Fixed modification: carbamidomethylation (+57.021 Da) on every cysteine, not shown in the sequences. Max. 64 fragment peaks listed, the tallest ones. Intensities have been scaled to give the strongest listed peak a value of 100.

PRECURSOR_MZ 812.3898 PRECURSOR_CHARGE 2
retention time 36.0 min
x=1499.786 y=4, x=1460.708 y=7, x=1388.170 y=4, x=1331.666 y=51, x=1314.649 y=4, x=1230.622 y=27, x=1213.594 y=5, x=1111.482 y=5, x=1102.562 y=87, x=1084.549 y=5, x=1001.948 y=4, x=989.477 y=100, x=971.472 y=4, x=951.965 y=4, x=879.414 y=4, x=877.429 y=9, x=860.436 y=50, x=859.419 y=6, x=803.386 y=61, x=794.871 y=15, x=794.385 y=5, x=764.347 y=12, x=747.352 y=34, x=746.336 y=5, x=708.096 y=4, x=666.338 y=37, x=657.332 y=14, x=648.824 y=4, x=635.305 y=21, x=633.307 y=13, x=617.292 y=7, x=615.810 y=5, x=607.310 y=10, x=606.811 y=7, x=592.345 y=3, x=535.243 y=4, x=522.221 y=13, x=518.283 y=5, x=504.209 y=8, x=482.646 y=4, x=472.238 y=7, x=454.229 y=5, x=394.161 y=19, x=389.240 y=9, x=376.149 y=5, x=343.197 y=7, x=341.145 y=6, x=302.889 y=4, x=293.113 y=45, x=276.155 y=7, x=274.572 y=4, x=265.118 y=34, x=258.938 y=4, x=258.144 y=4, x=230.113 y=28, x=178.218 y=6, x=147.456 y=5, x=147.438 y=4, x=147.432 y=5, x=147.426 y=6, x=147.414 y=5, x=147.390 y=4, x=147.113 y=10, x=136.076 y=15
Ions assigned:
y1: 147.113
y2: 276.155
y3: 389.240
y4: 518.283
y5: 633.307
y6: 747.352
y7: 860.436
y8: 989.477
y9: 1102.562
y10: 1230.622
y10 2+: 615.810
y11: 1331.666
y11 2+: 666.338
y12: 1460.708
b2: 293.113
b3: 394.161
b4: 522.221
b5: 635.305
b6: 764.347
b7: 877.429
y2-H2O: 258.144
y8-H2O: 971.472
y9-H2O: 1084.549
y10-NH3: 1213.594
y10-H2O 2+: 606.811
y11-NH3: 1314.649
y11-H2O 2+: 657.332
b3-H2O: 376.149
b4-H2O: 504.209
b5-H2O: 617.292
b6-H2O: 746.336
b7-H2O: 859.419
a2: 265.118
a5: 607.310
precursor-H2O 2+: 803.386
TQ internal: 230.113
TQL internal: 343.197
ETQL internal: 472.238
imm(Y): 136.076
Shortlist: {"YETQLELNDELEK": "99%"}
Mods: none; Matched intensity: 87%; Cleavages seen: 12 of 12; Precursor neutral mass: 1622.765 Da; Order taken from the database: none

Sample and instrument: Sample conditions: run type: standard. The peptide ions were fragmented by HCD. Source: synthetic peptides.